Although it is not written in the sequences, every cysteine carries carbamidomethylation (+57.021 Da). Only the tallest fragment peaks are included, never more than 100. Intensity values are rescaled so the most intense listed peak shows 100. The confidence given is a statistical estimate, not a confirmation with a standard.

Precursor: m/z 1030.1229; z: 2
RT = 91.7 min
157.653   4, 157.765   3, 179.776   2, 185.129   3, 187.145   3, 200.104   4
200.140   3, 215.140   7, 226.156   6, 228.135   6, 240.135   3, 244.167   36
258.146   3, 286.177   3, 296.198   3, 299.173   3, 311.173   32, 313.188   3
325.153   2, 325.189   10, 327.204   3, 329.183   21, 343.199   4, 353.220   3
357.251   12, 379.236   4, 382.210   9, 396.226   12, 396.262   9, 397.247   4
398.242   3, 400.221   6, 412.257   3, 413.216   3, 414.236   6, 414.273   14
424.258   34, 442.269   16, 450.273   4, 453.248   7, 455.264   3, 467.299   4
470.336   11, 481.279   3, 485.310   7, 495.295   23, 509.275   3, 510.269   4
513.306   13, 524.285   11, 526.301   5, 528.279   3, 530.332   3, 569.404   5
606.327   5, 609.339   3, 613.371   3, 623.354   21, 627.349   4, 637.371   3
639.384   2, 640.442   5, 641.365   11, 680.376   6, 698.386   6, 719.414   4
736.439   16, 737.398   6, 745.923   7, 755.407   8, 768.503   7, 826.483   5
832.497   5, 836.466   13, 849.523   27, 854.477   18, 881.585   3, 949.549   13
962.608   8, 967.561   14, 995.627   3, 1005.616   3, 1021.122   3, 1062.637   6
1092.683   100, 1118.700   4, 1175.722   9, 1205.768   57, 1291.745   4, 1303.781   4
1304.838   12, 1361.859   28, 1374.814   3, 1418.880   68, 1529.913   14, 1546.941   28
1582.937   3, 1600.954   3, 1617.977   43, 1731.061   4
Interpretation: GGITIAQGGVLPNIQAVLLPK [99%]
Mods: none | Explained intensity: 78%
Annotation: 1092.683 is y10, 1418.880 is y14, 1205.768 is y11, 1617.977 is y16, 244.167 is y2, 424.258 is b5-H2O, 311.173 is b4-H2O, 1546.941 is y15, 1361.859 is y13, 495.295 is b6-H2O, 623.354 is b7-H2O, 329.183 is b4, 854.477 is b10, 442.269 is b5, 414.273 is a5, 1529.913 is y15-NH3, 967.561 is b11, 513.306 is b6, 949.549 is b11-H2O, 836.466 is b10-H2O, 357.251 is y3, 1304.838 is y12, 524.285 is int. PNIQA, 641.365 is b7, 470.336 is y4, 325.189 is int. LPN, 755.407 is b9, 453.248 is int. PNIQ, 485.310 is a6, 768.503 is y7, 215.140 is int. IT, 228.135 is b3, 698.386 is b8, 737.398 is b9-H2O, 680.376 is b8-H2O, 226.156 is y2-H2O, 414.236 is int. TIAQ, 826.483 is a10, 569.404 is y5, 640.442 is y6, 200.104 is int. AQ, 1731.061 is y17, 1291.745 is b14, 187.145 is int. IT-CO, 313.188 is int. IAQ, 613.371 is a7, 299.173 is int. QAV, 286.177 is int. TIA, 1600.954 is y16-NH3, 995.627 is y9, 881.585 is y8, 327.204 is int. GGVL, 1021.122 is p-H2O 2+, 412.257 is int. IQAV, 200.140 is a3, 185.129 is int. IA

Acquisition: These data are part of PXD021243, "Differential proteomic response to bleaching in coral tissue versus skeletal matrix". Sample conditions: organism: Montipora capitata; material: skeletal matrix; treatment: non-bleached. Protein cleavage by trypsin. Data were collected with HCD fragmentation on Q Exactive.